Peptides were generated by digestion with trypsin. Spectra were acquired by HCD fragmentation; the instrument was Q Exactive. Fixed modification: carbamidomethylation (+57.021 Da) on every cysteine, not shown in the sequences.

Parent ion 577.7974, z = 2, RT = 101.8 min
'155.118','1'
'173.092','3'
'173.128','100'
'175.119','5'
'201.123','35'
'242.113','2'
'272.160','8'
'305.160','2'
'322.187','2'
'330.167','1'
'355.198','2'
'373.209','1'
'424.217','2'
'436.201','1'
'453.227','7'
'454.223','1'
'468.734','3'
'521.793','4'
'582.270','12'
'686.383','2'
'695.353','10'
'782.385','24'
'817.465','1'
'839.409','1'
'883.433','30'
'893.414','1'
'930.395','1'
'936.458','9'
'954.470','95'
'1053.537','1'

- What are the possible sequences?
  TVATSIEMFR [99%]

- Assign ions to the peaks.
  173.092 is int(AT); 173.128 is a2; 175.119 is y1; 201.123 is b2; 272.160 is b3; 305.160 is y2-17; 322.187 is y2; 330.167 is int(SIE); 355.198 is b4-18; 373.209 is b4; 436.201 is y3-17; 453.227 is y3; 468.734 is y8-18(2+); 582.270 is y4; 695.353 is y5; 782.385 is y6; 883.433 is y7; 936.458 is y8-18; 954.470 is y8; 1053.537 is y9

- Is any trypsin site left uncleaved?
  No missed cleavages.

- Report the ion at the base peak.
  Assignment for m/z 173.128: a2, i.e. the first 2 residues (TV), charge 1+, minus CO.

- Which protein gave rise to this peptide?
  Elongation factor Tu (tufA, O66429), residues 264 to 273.